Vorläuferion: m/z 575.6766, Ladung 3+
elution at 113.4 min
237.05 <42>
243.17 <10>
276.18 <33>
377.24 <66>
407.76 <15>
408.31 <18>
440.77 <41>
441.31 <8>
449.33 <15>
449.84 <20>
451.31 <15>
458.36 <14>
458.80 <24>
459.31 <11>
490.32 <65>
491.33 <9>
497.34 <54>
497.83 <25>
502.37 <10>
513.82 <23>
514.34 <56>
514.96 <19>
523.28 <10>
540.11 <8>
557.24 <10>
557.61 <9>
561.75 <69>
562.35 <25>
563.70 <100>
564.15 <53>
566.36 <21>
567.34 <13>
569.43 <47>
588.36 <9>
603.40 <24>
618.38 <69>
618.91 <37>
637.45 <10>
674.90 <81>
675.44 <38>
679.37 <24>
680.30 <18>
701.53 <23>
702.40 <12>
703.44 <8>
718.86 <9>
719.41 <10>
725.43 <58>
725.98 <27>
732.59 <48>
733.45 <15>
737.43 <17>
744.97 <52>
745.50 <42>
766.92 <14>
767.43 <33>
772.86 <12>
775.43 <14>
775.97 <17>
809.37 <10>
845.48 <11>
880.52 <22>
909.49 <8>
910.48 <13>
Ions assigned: y2 +TR = 276.18; y3 +T = 377.24; y4 +I = 490.32; y5 +L = 603.40; y6 +E = 732.59; y7 +L = 845.48; b4 = 767.43; b5 +L = 880.52; b6++ +L = 497.34; b7++ +E = 561.75; b8++ +L = 618.38; b9++ +I = 674.90; b10++ +T = 725.43; b11++ +T = 775.97; y4 isotope = 491.33; y6 isotope = 733.45
Candidate: (+304.21)-VYEALLELITTR
Confidence: very high, 99%
Elemental formula: C73[13C]7H134N16[15N]2O23
Mass error: +2.0 ppm
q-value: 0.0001
Measured neutral mass: 1724.008 Da

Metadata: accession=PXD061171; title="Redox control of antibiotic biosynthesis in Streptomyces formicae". The origin of the sample is Streptomyces formicae. The sample: material: whole-cell biomass; medium: SFM agar; time: 5 days growth. Protease used: trypsin. Instrument used: Orbitrap Eclipse. Fragmentation used: CID. Fragment m/z values are accurate only to about 0.5.